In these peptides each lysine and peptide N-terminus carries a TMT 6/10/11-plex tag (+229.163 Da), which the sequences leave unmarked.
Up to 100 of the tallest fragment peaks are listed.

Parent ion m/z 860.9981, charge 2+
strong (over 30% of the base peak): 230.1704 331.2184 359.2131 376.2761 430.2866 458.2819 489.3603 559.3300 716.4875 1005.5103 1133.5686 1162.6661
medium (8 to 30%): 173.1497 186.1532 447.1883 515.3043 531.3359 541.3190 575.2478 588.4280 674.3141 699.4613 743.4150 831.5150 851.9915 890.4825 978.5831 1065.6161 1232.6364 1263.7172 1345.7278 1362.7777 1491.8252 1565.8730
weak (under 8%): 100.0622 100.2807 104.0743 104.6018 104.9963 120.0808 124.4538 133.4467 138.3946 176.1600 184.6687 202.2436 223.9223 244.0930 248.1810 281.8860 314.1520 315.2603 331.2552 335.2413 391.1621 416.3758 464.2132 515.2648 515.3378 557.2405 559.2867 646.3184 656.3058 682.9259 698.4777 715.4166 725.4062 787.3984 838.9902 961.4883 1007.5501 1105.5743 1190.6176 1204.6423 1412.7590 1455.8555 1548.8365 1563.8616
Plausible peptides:
* EVTPSFDQVIK 99%
PTMs: only the fixed ones; Calculated monoisotopic mass: 1719.9813 Da; Explained intensity: 83%; Order not shown by the fragments: none
Fragment ions: 120.0808 imm F, 230.1704 intact tag, 244.0930 int DQ, 331.2184 a1, 359.2131 b1, 376.2761 y1, 391.1621 int FDQ, 430.2866 a2, 447.1883 int PSFD, 458.2819 b2, 489.3603 y2, 531.3359 a3, 541.3190 b3-H2O, 559.3300 b3, 575.2478 int PSFDQ, 588.4280 y3, 674.3141 int PSFDQV, 698.4777 y4-H2O, 699.4613 y4-NH3, 715.4166 a5, 716.4875 y4, 725.4062 b5-H2O, 743.4150 b5, 831.5150 y5, 851.9915 parent-H2O 2+, 890.4825 b6, 978.5831 y6, 1005.5103 b7, 1065.6161 y7, 1105.5743 a8, 1133.5686 b8, 1162.6661 y8, 1204.6423 a9, 1232.6364 b9, 1263.7172 y9, 1345.7278 b10, 1362.7777 y10

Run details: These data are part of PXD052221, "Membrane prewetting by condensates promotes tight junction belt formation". Organism of origin: Canis lupus familiaris. Sample details: strain: MDCK-II. For digestion, trypsin was used. The peptides were measured on Orbitrap Fusion Lumos.